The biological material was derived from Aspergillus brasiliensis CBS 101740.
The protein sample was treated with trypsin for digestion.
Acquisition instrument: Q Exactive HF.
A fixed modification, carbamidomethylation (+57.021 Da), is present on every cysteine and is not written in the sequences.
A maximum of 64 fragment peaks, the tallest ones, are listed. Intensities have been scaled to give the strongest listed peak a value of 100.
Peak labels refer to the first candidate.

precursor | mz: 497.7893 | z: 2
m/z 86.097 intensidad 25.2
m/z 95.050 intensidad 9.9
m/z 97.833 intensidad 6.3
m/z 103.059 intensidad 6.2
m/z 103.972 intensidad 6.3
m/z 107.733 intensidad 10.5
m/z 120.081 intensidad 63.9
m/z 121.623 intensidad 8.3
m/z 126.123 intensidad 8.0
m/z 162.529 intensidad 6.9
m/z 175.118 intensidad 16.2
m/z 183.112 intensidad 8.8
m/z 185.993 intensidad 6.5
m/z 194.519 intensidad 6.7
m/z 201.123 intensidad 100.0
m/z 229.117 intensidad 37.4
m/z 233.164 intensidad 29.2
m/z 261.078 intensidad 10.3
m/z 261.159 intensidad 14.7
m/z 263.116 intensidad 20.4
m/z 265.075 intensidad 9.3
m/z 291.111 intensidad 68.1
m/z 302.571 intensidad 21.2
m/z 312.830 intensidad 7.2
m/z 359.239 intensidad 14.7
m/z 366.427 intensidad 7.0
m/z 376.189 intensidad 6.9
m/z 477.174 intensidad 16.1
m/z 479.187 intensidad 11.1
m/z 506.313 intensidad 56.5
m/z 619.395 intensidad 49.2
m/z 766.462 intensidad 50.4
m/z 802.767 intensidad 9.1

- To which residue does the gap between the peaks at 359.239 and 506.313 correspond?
  Measured gap 147.074 versus residue mass 147.068: a match to phenylalanine (F).

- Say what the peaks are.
  175.118 is y1 +R, 359.239 is y3 +LA, 506.313 is y4 +F, 619.395 is y5 +L, 766.462 is y6 +F, 229.117 is b2 +DL, 376.189 is b3 +F, 201.123 is a2, 233.164 is LF-CO internal, 261.159 is LF internal, 86.097 is imm(L/I), 120.081 is imm(F)

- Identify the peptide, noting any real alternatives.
  #1 DLFLFLAR | confident, 99%

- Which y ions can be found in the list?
  y1, y3, y4, y5 and y6.

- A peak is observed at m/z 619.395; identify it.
  m/z 619.395 is assigned as y5, that is, the last 5 residues (LFLAR), charge 1+.

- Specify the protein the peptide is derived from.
  Phosphotransferase (ASPBRDRAFT_129535, A0A1L9UE40), residues 108 to 115.